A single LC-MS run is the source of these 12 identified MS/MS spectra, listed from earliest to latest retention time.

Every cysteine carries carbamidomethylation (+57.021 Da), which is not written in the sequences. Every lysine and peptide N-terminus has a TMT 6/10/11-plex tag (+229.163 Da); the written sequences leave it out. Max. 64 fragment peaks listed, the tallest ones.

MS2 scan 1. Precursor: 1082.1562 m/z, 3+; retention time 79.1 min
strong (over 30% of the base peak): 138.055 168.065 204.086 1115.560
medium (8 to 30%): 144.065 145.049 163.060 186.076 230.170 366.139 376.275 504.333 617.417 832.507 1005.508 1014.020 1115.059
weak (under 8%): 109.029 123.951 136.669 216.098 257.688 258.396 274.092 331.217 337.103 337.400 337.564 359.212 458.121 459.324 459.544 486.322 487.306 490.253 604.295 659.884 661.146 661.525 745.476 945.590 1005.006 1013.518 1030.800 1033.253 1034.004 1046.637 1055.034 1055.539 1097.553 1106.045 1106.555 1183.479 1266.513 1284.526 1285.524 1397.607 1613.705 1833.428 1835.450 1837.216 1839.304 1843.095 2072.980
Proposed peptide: EMN[Glycan:HexNAc2Hex5]CSETISQIQK isolated at M+2 (90%)
Formula: C124[13C]8H222N22[15N]2O64S2 | Share of listed intensity explained: 81% | Species: Mus musculus | Neutral mass: 3243.447 Da (M+2 peak)
Assignments: 138.055: HexNAc fragment; 144.065: HexNAc fragment; 168.065: HexNAc-2H2O; 186.076: HexNAc-H2O; 204.086: HexNAc; 216.098: internal-SQ; 230.170: cleaved tag; 331.217: a1; 359.212: b1; 366.139: HexHexNAc; 376.275: y1; 486.322: y2-H2O; 487.306: y2-NH3; 490.253: b2; 504.333: y2; 604.295: b3; 617.417: y3; 745.476: y4; 832.507: y5; 945.590: y6; 1013.518: Y0(2+); 1014.020: Y0(2+) 13C; 1046.637: y7; 1115.059: Y1(2+); 1115.560: Y1(2+) 13C

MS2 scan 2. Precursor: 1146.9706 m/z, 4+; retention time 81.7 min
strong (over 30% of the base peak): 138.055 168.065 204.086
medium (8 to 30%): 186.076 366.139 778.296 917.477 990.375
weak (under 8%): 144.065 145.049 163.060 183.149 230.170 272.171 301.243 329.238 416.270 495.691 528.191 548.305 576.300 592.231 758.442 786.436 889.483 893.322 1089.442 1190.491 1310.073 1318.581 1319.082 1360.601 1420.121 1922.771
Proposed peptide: VSCPIMPCSN[Glycan:HexNAc4Hex7]ATVPDGECCPR isolated at M+2 (90%)
Formula: C177[13C]4H297N34[15N]O91S5 | Share of listed intensity explained: 98% | Species: Mus musculus | Neutral mass: 4583.853 Da (M+2 peak)
Assignments: 138.055: HexNAc fragment; 144.065: HexNAc fragment; 168.065: HexNAc-2H2O; 186.076: HexNAc-H2O; 204.086: HexNAc; 230.170: cleaved tag; 272.171: y2; 301.243: a1; 329.238: b1; 366.139: HexHexNAc; 416.270: b2; 495.691: y8(2+); 528.191: Hex2HexNAc; 548.305: a3; 576.300: b3; 592.231: y4; 758.442: a5; 778.296: y6; 786.436: b5; 889.483: a6; 893.322: y7; 917.477: b6; 990.375: y8; 1089.442: y9; 1190.491: y10; 1318.581: Y0(2+); 1319.082: Y0(2+) 13C; 1420.121: Y1(2+)

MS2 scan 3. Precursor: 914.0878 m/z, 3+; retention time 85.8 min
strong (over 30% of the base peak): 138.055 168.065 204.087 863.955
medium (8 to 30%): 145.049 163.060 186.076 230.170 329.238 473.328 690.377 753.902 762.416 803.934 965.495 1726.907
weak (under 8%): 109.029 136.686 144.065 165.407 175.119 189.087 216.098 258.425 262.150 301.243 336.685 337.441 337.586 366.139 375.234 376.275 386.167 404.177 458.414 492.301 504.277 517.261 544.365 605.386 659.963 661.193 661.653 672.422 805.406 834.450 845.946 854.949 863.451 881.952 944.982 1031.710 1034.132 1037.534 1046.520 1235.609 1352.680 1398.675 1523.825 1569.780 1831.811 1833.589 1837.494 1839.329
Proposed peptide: VYIN[Glycan:HexNAc2Hex5]DSVELSR (90%)
Formula: C110[13C]4H187N18[15N]O57 | Share of listed intensity explained: 72% | Species: Mus musculus | Neutral mass: 2739.242 Da
Assignments: 138.055: HexNAc fragment; 144.065: HexNAc fragment; 168.065: HexNAc-2H2O; 175.119: y1; 186.076: HexNAc-H2O; 204.087: HexNAc; 230.170: cleaved tag; 262.150: y2; 301.243: a1; 329.238: b1; 336.685: y6-H2O(2+); 366.139: HexHexNAc; 375.234: y3; 492.301: b2; 504.277: y4; 605.386: b3; 690.377: y6; 762.416: Y0(2+); 805.406: y7; 834.450: b5; 863.955: Y1(2+); 965.495: Y2(2+); 1046.520: Y3(2+); 1523.825: Y0; 1726.907: Y1

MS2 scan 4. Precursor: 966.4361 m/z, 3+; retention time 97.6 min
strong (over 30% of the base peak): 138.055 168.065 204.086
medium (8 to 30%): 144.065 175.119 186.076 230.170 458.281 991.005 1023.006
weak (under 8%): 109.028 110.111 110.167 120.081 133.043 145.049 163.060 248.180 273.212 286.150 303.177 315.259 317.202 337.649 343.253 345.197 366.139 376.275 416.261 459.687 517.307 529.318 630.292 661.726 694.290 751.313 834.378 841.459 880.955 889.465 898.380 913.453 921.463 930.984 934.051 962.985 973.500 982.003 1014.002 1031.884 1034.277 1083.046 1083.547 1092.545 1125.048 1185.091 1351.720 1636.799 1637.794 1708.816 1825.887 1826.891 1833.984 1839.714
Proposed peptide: DM[Oxidation]SDGFISN[Glycan:HexNAc2Hex4]LTIQR isolated at M+1 (90%)
Formula: C115[13C]4H195N22[15N]O57S | Share of listed intensity explained: 71% | Species: Mus musculus | Neutral mass: 2896.286 Da (M+1 peak)
Assignments: 120.081: imm. F; 138.055: HexNAc fragment; 144.065: HexNAc fragment; 168.065: HexNAc-2H2O; 175.119: y1; 186.076: HexNAc-H2O; 204.086: HexNAc; 230.170: cleaved tag; 286.150: y2-NH3; 303.177: y2; 317.202: a1; 345.197: b1; 366.139: HexHexNAc; 416.261: y3; 517.307: y4; 630.292: b4-CH4SO; 694.290: b4; 751.313: b5; 834.378: b6-CH4SO; 898.380: b6; 921.463: Y0(2+); 1023.006: Y1(2+)

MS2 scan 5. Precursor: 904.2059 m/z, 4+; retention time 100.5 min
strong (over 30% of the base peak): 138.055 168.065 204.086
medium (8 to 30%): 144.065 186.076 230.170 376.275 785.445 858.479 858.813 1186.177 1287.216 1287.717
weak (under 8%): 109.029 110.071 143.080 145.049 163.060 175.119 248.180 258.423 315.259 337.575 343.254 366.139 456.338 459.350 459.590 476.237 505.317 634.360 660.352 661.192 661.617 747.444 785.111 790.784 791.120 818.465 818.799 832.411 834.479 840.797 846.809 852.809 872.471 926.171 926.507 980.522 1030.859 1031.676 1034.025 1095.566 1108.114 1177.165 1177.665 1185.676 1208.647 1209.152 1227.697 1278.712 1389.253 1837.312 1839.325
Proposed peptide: LINKFNSSSSSLEEK with an N-glycan of about 1241 Da, composition not settled, taking the precursor as the M+2 isotope peak (90%)
Neutral mass: 3612.794 Da
Assignments: 138.055: HexNAc fragment; 144.065: HexNAc fragment; 168.065: HexNAc-2H2O; 186.076: HexNAc-H2O; 204.086: HexNAc; 230.170: cleaved tag; 315.259: a1; 343.254: b1; 366.139: HexHexNAc; 376.275: y1; 456.338: b2; 505.317: y2; 634.360: y3; 747.444: y4; 790.784: Y0(3+); 791.120: Y0(3+) 13C; 834.479: y5; 858.479: Y1(3+); 858.813: Y1(3+) 13C; 926.171: Y2(3+); 926.507: Y2(3+) 13C; 1095.566: y8; 1185.676: Y0(2+); 1186.177: Y0(2+) 13C; 1287.216: Y1(2+)

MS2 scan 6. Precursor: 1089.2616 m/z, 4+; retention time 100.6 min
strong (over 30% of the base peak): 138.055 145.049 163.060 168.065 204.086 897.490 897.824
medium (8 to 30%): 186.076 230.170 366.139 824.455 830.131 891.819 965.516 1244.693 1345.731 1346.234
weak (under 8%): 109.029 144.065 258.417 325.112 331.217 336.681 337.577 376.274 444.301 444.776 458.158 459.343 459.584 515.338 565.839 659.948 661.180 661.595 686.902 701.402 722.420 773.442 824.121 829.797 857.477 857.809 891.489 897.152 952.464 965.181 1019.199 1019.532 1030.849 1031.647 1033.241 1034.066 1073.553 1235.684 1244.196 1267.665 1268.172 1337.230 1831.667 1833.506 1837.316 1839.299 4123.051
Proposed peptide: TLAGEN[Glycan:HexNAc2Hex9]QTALEIEELNRK isolated at M+2 (90%)
Formula: C171[13C]8H301N29[15N]2O91 | Share of listed intensity explained: 68% | Species: Mus musculus | Neutral mass: 4353.017 Da (M+2 peak)
Assignments: 138.055: HexNAc fragment; 144.065: HexNAc fragment; 168.065: HexNAc-2H2O; 186.076: HexNAc-H2O; 204.086: HexNAc; 230.170: cleaved tag; 331.217: b1; 366.139: HexHexNAc; 376.274: y1; 444.301: b2; 444.776: y5(2+); 515.338: b3; 565.839: y7(2+); 686.902: y9(2+); 701.402: b5; 722.420: y10(2+); 829.797: Y0(3+); 830.131: Y0(3+) 13C; 897.490: Y1(3+); 897.824: Y1(3+) 13C; 965.181: Y2(3+); 965.516: Y2(3+) 13C; 1019.199: Y3(3+); 1019.532: Y3(3+) 13C; 1244.196: Y0(2+); 1244.693: Y0(2+) 13C; 1345.731: Y1(2+); 1346.234: Y1(2+) 13C

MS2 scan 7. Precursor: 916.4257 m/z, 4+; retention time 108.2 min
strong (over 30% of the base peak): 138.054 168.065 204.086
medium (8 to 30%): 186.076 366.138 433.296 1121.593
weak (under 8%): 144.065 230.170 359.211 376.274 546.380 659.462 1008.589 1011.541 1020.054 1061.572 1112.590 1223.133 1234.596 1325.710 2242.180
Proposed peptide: EAGN[Glycan:HexNAc4Hex5]ITTDGYEILGK isolated at M+1 (90%)
Formula: C146[13C]8H251N23[15N]2O75 | Share of listed intensity explained: 97% | Species: Mus musculus | Neutral mass: 3661.674 Da (M+1 peak)
Assignments: 138.054: HexNAc fragment; 144.065: HexNAc fragment; 168.065: HexNAc-2H2O; 186.076: HexNAc-H2O; 204.086: HexNAc; 230.170: cleaved tag; 359.211: b1; 366.138: HexHexNAc; 376.274: y1; 433.296: y2; 546.380: y3; 659.462: y4; 1008.589: y7; 1020.054: Y0(2+); 1121.593: Y1(2+); 1223.133: Y2(2+); 1325.710: y10; 2242.180: Y1

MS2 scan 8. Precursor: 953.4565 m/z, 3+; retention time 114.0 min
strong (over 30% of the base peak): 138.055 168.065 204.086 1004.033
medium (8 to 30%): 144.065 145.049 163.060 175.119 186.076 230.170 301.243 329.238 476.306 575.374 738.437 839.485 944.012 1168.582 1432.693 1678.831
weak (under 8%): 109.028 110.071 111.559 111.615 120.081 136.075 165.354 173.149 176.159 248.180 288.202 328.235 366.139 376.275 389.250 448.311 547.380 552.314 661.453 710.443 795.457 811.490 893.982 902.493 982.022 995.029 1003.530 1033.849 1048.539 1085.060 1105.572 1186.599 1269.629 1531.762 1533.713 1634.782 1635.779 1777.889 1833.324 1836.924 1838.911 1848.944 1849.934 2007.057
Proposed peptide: VFVYTPTTN[Glycan:HexNAc2Hex4]YTLR (90%)
Formula: C122[13C]4H197N20[15N]O53 | Share of listed intensity explained: 80% | Species: Mus musculus | Neutral mass: 2857.348 Da
Assignments: 120.081: imm. F; 136.075: imm. Y; 138.055: HexNAc fragment; 144.065: HexNAc fragment; 168.065: HexNAc-2H2O; 175.119: y1; 186.076: HexNAc-H2O; 204.086: HexNAc; 230.170: cleaved tag; 288.202: y2; 301.243: a1; 329.238: b1; 366.139: HexHexNAc; 389.250: y3; 448.311: a2; 476.306: b2; 547.380: a3; 552.314: y4; 575.374: b3; 710.443: a4; 738.437: b4; 811.490: a5; 839.485: b5; 902.493: Y0(2+); 1004.033: Y1(2+); 1048.539: y9-H2O; 1105.572: Y2(2+); 1186.599: Y3(2+); 2007.057: Y1

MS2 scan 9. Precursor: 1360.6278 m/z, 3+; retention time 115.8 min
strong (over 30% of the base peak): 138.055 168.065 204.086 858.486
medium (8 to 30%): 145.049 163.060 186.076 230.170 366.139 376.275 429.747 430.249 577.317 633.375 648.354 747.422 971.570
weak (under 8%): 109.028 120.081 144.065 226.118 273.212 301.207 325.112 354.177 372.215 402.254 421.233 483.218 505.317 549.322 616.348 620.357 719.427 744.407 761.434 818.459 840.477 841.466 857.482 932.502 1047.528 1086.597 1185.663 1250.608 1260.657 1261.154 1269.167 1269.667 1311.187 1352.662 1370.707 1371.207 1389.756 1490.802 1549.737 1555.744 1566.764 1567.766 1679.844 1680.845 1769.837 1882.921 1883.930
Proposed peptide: AEFAVAN[Glycan:HexNAc2Hex7]DTGFVDIPQQEK isolated at M+2 (90%)
Formula: C166[13C]8H275N27[15N]2O81 | Share of listed intensity explained: 89% | Species: Mus musculus | Neutral mass: 4078.862 Da (M+2 peak)
Assignments: 120.081: imm. F; 138.055: HexNAc fragment; 144.065: HexNAc fragment; 168.065: HexNAc-2H2O; 186.076: HexNAc-H2O; 204.086: HexNAc; 226.118: internal-PQ; 230.170: cleaved tag; 273.212: a1; 301.207: b1; 354.177: internal-PQQ; 366.139: HexHexNAc; 372.215: y4-H2O(2+); 376.275: y1; 402.254: a2; 421.233: y5-NH3(2+); 429.747: y5(2+); 430.249: b2; 483.218: internal-PQQE; 505.317: y2; 549.322: a3; 577.317: b3; 616.348: y3-NH3; 620.357: a4; 633.375: y3; 648.354: b4; 719.427: a5; 744.407: y4-NH3; 747.422: b5; 761.434: y4; 818.459: b6; 840.477: y5-H2O; 841.466: y5-NH3; 858.486: y5; 932.502: b7; 971.570: y6; 1047.528: b8; 1086.597: y7; 1185.663: y8; 1269.167: Y0(2+); 1269.667: Y0(2+) 13C; 1352.662: b11; 1370.707: Y1(2+); 1371.207: Y1(2+) 13C; 1389.756: y10; 1490.802: y11; 1549.737: b13-NH3; 1566.764: b13; 1567.766: b13 13C; 1679.844: b14; 1680.845: b14 13C

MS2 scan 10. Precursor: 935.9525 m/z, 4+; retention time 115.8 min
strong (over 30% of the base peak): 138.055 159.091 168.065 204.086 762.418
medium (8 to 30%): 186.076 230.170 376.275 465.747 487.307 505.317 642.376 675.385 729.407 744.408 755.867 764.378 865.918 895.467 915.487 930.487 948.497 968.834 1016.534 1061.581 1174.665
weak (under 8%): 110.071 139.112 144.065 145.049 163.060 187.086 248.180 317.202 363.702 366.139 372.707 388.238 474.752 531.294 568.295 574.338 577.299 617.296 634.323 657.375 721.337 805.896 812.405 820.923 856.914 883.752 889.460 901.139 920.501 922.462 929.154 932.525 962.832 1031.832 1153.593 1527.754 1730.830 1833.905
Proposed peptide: SAVSTSWLLPYN[Glycan:HexNAc2Hex3Fuc1]HTWSHEK isolated at M+1 (90%)
Formula: C159[13C]8H253N31[15N]2O63 | Share of listed intensity explained: 81% | Species: Mus musculus | Neutral mass: 3739.781 Da (M+1 peak)
Assignments: 110.071: imm. H; 138.055: HexNAc fragment; 144.065: HexNAc fragment; 159.091: imm. W; 168.065: HexNAc-2H2O; 186.076: HexNAc-H2O; 204.086: HexNAc; 230.170: cleaved tag; 317.202: b1; 366.139: HexHexNAc; 376.275: y1; 388.238: b2; 487.307: b3; 505.317: y2; 568.295: y7-H2O(2+); 574.338: b4; 577.299: y7(2+); 634.323: y8(2+); 642.376: y3; 657.375: b5-H2O; 675.385: b5; 729.407: y4; 744.408: b6-H2O; 755.867: y10-NH3(2+); 762.418: b6; 764.378: y10(2+); 812.405: y11-NH3(2+); 820.923: y11(2+); 901.139: Y0(3+); 915.487: y5; 920.501: a7; 930.487: b7-H2O; 948.497: b7; 968.834: Y1(3+); 1016.534: y6; 1061.581: b8; 1153.593: y7; 1174.665: b9; 1527.754: y10

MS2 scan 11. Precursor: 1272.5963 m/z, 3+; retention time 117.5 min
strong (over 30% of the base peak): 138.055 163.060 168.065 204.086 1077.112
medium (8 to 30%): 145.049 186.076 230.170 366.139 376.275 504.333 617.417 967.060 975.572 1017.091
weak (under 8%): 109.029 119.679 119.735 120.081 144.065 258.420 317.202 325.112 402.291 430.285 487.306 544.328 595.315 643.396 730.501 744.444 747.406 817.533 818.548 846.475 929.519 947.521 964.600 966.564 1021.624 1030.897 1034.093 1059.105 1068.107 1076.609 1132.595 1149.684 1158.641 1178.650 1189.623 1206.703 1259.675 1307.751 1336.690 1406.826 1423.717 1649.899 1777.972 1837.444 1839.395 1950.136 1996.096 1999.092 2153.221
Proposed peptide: SIN[Glycan:HexNAc2Hex9]VTGQGFSLIQK isolated at M+1 (90%)
Formula: C152[13C]8H266N22[15N]2O80 | Share of listed intensity explained: 74% | Neutral mass: 3814.767 Da (M+1 peak)
Assignments: 120.081: imm. F; 138.055: HexNAc fragment; 144.065: HexNAc fragment; 168.065: HexNAc-2H2O; 186.076: HexNAc-H2O; 204.086: HexNAc; 230.170: cleaved tag; 317.202: b1; 366.139: HexHexNAc; 376.275: y1; 402.291: a2; 430.285: b2; 487.306: y2-NH3; 504.333: y2; 544.328: b3; 617.417: y3; 643.396: b4; 730.501: y4; 744.444: b5; 817.533: y5; 929.519: b7; 964.600: y6; 975.572: Y0(2+); 1021.624: y7; 1077.112: Y1(2+); 1149.684: y8; 1178.650: Y2(2+); 1206.703: y9; 1259.675: Y3(2+); 1307.751: y10; 1406.826: y11; 1950.136: Y0; 2153.221: Y1

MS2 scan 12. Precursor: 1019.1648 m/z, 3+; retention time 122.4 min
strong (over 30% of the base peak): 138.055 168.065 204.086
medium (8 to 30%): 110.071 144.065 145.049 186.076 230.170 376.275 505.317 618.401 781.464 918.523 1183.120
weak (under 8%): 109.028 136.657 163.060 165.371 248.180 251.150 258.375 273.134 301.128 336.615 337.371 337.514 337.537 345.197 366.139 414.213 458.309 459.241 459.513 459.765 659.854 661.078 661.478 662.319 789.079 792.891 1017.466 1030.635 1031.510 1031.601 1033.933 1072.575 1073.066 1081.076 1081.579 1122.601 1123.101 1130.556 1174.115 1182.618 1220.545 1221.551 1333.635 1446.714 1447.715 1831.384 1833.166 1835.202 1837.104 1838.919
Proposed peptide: DN[Glycan:HexNAc2Hex3]ATQEEILHYLEK isolated at M+2 (90%)
Formula: C124[13C]8H211N23[15N]2O56 | Share of listed intensity explained: 78% | Species: Mus musculus | Neutral mass: 3054.473 Da (M+2 peak)
Assignments: 110.071: imm. H; 138.055: HexNAc fragment; 144.065: HexNAc fragment; 168.065: HexNAc-2H2O; 186.076: HexNAc-H2O; 204.086: HexNAc; 230.170: cleaved tag; 251.150: internal-LH; 273.134: internal-HY-CO; 301.128: internal-HY; 345.197: b1; 366.139: HexHexNAc; 376.275: y1; 414.213: internal-LHY; 459.241: b2; 459.765: y5(2+); 505.317: y2; 618.401: y3; 781.464: y4; 918.523: y5; 1017.466: b7; 1031.601: y6; 1081.076: Y0(2+); 1081.579: Y0(2+) 13C; 1130.556: b8; 1182.618: Y1(2+); 1183.120: Y1(2+) 13C

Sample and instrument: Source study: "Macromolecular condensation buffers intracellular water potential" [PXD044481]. Sample source (organism): Mus musculus. Sample details: material: primary lung fibroblasts; tmt channels: control, hypoosmotic, hyperosmotic, low temperature, high temperature (duplicates) mixed in one run. Digest: trypsin. Run on Q Exactive, fragmented with HCD.